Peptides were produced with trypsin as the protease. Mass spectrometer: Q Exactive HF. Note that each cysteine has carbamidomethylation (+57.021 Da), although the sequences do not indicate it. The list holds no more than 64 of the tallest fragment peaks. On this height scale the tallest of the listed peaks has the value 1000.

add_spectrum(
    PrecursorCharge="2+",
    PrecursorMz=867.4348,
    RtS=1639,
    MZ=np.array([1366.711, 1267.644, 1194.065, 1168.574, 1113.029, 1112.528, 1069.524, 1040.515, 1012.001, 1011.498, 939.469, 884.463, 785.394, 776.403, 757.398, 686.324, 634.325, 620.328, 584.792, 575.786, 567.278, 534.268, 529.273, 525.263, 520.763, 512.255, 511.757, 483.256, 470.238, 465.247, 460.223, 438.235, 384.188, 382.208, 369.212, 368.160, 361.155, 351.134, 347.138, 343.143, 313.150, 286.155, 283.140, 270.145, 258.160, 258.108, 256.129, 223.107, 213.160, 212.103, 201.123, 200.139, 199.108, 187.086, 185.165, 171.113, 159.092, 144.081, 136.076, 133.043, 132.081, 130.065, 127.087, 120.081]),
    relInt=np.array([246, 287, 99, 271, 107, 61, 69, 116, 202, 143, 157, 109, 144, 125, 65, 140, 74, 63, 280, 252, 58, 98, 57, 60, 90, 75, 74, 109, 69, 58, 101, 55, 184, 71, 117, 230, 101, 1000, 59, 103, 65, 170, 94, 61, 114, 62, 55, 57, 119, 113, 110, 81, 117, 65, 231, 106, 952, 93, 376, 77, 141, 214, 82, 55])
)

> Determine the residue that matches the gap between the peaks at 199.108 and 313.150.
The match is asparagine (N): gap 114.042, residue mass 114.043.

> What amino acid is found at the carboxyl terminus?
Tyrosine, i.e. Y.

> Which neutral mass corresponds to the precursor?
Subtract 1.00728 from the m/z and multiply the result by 2: 1732.855 Da.

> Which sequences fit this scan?
TPNAVVGHYTQVVWY (99%)

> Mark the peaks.
136.076 immonium Y
159.092 immonium W
171.113 a2
199.108 b2
212.103 int(PN)
258.160 int(VW-CO)
283.140 int(PNA)
286.155 int(VW)
313.150 b3
368.160 y2
382.208 int(PNAV)
384.188 b4
465.247 b5-H2O
470.238 b9^2+
483.256 b5
511.757 b10-H2O^2+
512.255 b10-H2O^2+ isotope
520.763 b10^2+
575.786 b11-H2O^2+
584.792 b11^2+
634.325 b12^2+
776.403 b8
939.469 b9
1040.515 b10
1168.574 b11
1267.644 b12
1366.711 b13